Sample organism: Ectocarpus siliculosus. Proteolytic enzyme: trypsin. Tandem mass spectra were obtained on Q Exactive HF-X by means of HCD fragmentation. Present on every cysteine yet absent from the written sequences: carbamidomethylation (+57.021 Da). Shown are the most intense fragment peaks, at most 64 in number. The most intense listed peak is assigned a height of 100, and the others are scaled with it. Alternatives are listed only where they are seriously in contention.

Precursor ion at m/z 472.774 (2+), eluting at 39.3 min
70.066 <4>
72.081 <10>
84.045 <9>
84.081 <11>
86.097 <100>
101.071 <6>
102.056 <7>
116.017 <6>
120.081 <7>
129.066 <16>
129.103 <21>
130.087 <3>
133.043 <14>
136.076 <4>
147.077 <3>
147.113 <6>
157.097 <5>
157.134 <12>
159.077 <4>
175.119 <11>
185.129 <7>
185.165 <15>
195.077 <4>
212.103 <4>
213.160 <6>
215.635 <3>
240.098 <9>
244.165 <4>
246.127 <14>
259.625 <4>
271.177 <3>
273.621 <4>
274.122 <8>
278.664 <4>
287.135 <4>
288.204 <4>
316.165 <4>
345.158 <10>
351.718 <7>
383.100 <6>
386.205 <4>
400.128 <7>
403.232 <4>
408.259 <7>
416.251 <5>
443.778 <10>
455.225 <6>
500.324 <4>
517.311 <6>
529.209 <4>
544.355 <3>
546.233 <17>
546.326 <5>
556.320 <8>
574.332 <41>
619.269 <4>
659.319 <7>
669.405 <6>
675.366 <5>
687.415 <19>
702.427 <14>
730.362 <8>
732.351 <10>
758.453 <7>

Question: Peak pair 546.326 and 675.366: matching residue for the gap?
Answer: The gap is 129.040, which matches glutamate (E), residue mass 129.043.

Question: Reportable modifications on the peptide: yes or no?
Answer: Nope.

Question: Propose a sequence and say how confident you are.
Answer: {"GVLEASQLK": "confident, 98%"}

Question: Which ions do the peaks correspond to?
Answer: 72.081 (immonium V) | 84.045 (immonium E-H2O) | 84.081 (immonium K-NH3) | 86.097 (immonium L/I) | 101.071 (immonium Q) | 102.056 (immonium E) | 129.103 (a2+) | 130.087 (y1-NH3+) | 147.113 (y1+) | 157.097 (b2+) | 287.135 (ASQ internal) | 546.326 (y5+) | 675.366 (y6+)

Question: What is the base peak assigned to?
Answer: That peak, m/z 86.097, is immonium L/I: the immonium ion of leucine or isoleucine.

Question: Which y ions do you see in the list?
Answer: y1, y5 and y6.

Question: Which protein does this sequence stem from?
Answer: EF-hand domain-containing protein (Esi_0023_0082, D8LIW6), residues 401 to 409.